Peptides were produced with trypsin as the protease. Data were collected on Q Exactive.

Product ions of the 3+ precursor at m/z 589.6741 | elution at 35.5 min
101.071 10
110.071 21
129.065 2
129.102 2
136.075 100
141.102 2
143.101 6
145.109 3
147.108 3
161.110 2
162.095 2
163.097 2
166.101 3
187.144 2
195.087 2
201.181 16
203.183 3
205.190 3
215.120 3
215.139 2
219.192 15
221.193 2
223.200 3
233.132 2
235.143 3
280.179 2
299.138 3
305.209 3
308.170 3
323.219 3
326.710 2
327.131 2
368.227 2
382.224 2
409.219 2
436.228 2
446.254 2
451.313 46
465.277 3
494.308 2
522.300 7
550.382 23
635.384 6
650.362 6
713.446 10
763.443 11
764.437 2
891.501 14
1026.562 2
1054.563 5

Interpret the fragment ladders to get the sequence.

The precursor m/z of 589.6741 at charge 3+ translates to a neutral mass of 1766.000 Da.

Reading the y ions from the C-terminus, with water plus a proton (19.018) as the start:
y1 451.313: +432.295 = K(+304.21)
y2 550.382: +99.069 = V
y3 713.446: +163.064 = Y
The gap from the last y ion to the whole peptide (MH+) is 1053.56, which corresponds to an open gap

The b series is read from the N-terminus and starts from a proton (1.007):
b2 215.139: +214.132 = a mass that would fit L/I + T
b4 465.277: +250.138 = a mass that would fit H + L/I
b5 522.300: +57.023 = G
b6 635.384: +113.084 = L/I
b7 763.443: +128.059 = Q
b8 891.501: +128.058 = Q
b9 1054.563: +163.062 = Y
Taking water and the last b ion from MH+ leaves 694.43 = an open gap

Result: <gap 214.132><gap 250.138>GLQQYYVK[+304.2054], incomplete where a mass is shown. Read L as L or I.

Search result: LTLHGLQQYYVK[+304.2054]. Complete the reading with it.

LT weighs 214.132, for the gap of 214.132.
LH weighs 250.143, for the gap of 250.138.
The whole peptide comes to 1766.003 Da, against 1766.000 measured.

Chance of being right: 99%
Assigned peaks: 451.313 y1, 550.382 y2, 713.446 y3, 215.139 b2, 465.277 b4, 522.300 b5, 635.384 b6, 763.443 b7, 382.224 b7++, 891.501 b8, 446.254 b8++, 1054.563 b9, 187.144 a2, 494.308 a5, 1026.562 a9, 195.087 HG internal, 299.138 YY-CO internal, 308.170 LHG internal, 327.131 YY internal, 409.219 TLHG internal, 436.228 HGLQ internal, 101.071 immonium Q, 110.071 immonium H, 136.075 immonium Y, 305.209 tag ion